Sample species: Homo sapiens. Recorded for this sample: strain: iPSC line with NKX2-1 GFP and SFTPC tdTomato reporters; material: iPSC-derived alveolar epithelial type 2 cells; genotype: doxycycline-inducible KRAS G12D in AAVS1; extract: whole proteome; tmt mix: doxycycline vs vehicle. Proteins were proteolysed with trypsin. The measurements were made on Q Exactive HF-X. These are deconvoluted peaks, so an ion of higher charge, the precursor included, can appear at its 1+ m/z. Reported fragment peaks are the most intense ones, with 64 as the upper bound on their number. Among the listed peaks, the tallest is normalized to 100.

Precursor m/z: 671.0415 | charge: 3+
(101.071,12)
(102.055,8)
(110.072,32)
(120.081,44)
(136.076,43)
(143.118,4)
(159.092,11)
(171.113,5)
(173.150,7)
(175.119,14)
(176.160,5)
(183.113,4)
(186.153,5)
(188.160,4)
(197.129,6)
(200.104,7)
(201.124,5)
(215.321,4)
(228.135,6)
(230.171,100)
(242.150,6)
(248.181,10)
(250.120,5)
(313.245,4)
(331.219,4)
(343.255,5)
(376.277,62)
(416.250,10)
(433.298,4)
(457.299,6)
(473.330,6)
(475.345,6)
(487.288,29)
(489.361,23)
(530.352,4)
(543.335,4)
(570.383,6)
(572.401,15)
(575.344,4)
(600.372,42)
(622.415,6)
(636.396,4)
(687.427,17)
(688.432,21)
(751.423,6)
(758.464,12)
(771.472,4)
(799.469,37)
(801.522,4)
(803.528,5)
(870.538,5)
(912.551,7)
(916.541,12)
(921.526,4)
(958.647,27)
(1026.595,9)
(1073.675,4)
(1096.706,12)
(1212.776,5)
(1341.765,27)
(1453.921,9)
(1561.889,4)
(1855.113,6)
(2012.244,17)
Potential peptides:
* [TMT6plex]-WAIAQLNYADM[Oxidation]LK[TMT6plex], firm
Modifications: a TMT 6/10/11-plex tag on the N-terminus, oxidation on M11 and a TMT 6/10/11-plex tag on K13
Calculated monoisotopic mass: 2010.1014 Da
Mass error: +0.6 ppm
Share of listed intensity explained: 53%
Neutral mass: 2010.103 Da
Order not shown by the fragments: A4-Q5, Y8-A9
Assignments:
mz,ion
101.071,imm. Q
136.076,imm. Y
159.092,imm. W
230.171,cleaved tag
376.277,y1
416.250,b1
487.288,b2
489.361,y2
572.401,y3-CH4SO
600.372,b3
636.396,y3
687.427,y4-CH4SO
751.423,y4
758.464,y5-CH4SO
771.472,a5
799.469,b5
912.551,b6
921.526,y6-CH4SO
1026.595,b7